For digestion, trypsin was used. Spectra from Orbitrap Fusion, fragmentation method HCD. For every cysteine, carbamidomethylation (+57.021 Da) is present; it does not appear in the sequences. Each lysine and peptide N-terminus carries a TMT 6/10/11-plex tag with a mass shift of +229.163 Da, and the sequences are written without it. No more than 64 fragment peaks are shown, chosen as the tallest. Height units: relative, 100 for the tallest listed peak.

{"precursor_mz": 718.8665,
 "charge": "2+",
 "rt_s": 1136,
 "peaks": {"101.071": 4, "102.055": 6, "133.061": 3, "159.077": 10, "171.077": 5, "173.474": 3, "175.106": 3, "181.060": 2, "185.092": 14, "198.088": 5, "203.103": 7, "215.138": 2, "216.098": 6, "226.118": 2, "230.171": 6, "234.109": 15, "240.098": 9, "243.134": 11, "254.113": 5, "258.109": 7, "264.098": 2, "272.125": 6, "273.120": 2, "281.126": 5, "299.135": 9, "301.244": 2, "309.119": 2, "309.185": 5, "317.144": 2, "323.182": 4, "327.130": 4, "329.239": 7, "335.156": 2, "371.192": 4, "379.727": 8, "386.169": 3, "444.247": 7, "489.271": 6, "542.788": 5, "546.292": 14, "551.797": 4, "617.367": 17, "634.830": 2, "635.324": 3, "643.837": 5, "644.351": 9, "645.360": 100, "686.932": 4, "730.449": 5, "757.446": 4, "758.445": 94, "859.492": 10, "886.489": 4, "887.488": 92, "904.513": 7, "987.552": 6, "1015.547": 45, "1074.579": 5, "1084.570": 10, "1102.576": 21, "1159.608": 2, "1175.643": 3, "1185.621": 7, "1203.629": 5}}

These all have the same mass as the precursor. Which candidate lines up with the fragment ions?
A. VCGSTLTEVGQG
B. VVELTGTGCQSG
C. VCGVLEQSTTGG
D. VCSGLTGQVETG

Option C. Matched b and y ions stand at 3 for A, 1 for B, 12 for C and 2 for D.

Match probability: 99%
Assigned peaks: 645.360 is b4 | 758.445 is b5 | 887.488 is b6 | 1015.547 is b7 | 1102.576 is b8 | 617.367 is a4 | 234.109 is y3 | 185.092 is int(TT-H2O) | 546.292 is b3 | 243.134 is int(LE) | 159.077 is int(TG) | 1084.570 is b8-H2O | 859.492 is a6 | 240.098 is int(EQ-H2O) | 329.239 is b1 | 203.103 is int(TT) | 258.109 is int(EQ) | 1185.621 is b9-H2O | 987.552 is a7 | 230.171 is whole tag | 216.098 is y3-H2O | 102.055 is immonium E | 489.271 is b2 | 730.449 is a5 | 1203.629 is b9 | 1074.579 is a8 | 101.071 is immonium Q | 371.192 is int(LEQ) | 133.061 is y2 | 175.106 is int(TT-CO) | 317.144 is y4-H2O | 301.244 is a1 | 215.138 is int(LE-CO) | 335.156 is y4